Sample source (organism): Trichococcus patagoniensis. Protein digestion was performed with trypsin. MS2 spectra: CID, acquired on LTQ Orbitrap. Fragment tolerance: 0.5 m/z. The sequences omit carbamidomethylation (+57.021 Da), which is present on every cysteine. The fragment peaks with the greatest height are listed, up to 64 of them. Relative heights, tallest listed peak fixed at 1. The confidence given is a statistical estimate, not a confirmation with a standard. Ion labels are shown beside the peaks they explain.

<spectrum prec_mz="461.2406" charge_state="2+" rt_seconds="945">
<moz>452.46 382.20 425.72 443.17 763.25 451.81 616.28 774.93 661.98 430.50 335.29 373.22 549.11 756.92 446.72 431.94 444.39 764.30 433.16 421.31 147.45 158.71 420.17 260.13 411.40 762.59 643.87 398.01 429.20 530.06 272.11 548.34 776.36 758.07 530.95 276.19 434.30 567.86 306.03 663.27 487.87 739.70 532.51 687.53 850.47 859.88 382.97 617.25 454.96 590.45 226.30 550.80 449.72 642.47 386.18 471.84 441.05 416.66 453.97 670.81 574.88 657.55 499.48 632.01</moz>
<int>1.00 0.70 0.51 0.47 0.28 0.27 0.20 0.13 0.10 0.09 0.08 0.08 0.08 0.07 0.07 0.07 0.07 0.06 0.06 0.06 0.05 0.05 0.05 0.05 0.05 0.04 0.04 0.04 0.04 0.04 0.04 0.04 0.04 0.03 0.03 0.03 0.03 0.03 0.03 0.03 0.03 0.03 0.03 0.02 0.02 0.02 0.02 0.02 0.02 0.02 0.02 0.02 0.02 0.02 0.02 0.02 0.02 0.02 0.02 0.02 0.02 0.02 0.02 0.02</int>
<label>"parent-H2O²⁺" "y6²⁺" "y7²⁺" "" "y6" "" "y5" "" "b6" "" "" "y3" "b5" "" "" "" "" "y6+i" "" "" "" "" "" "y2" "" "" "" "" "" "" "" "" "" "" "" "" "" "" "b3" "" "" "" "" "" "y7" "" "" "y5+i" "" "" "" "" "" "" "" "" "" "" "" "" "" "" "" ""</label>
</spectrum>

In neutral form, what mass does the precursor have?
920.467 Da, found by subtracting 1.00728 from the m/z and multiplying the difference by 2.

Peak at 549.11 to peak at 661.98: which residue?
The residue matching the gap of 112.87 is leucine or isoleucine (L/I), residue mass 113.08.

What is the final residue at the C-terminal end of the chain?
It is lysine (K).

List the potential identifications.
ASM[+15.9949]QDILK (99%)

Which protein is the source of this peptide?
DNA topoisomerase 4 subunit B (parE, A0A2T5IKV5), residues 462 to 469.

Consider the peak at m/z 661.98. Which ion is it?
m/z: 661.98 | Ion: b6 | Description: the first 6 residues (ASMQDI), charge 1+

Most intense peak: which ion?
m/z 452.46 represents parent-H2O²⁺, namely the whole peptide after loss of water.

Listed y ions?
y2, y3, y5, y6 and y7.